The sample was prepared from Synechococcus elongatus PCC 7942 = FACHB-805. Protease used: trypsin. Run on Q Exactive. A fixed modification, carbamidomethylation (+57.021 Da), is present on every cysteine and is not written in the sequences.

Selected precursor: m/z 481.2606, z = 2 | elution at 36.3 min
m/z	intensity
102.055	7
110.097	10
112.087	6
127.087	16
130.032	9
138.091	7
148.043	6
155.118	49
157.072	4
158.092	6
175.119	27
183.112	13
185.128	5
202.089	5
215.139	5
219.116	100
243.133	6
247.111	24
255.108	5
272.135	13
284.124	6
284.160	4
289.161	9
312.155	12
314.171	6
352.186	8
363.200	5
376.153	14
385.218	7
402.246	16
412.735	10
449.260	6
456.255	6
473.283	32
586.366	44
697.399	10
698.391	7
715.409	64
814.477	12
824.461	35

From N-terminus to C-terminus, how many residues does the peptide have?
It contains 8 residues.

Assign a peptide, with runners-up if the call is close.
M(+15.99)VELALNR
Confidence in the match: 0.99

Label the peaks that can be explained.
* 102.055 = E immonium
* 112.087 = R-NH3 immonium
* 158.092 = y1-NH3
* 175.119 = y1
* 183.112 = b2-CH4SO
* 185.128 = int(LA)
* 215.139 = int(EL-CO)
* 219.116 = a2
* 243.133 = int(EL)
* 247.111 = b2
* 272.135 = y2-NH3
* 289.161 = y2
* 312.155 = b3-CH4SO
* 314.171 = int(ELA)
* 376.153 = b3
* 385.218 = y3-NH3
* 402.246 = y3
* 449.260 = precursor-CH4SO++
* 456.255 = y4-NH3
* 473.283 = y4
* 586.366 = y5
* 697.399 = y6-H2O
* 715.409 = y6
* 814.477 = y7

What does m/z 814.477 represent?
mz=814.477; ion=y7; description=the last 7 residues (VELALNR), charge 1+

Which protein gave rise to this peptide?
Photosystem II lipoprotein Psb27 (psb27, Q31RE4), residues 124 to 131; it is shared, with other genes numbering 1.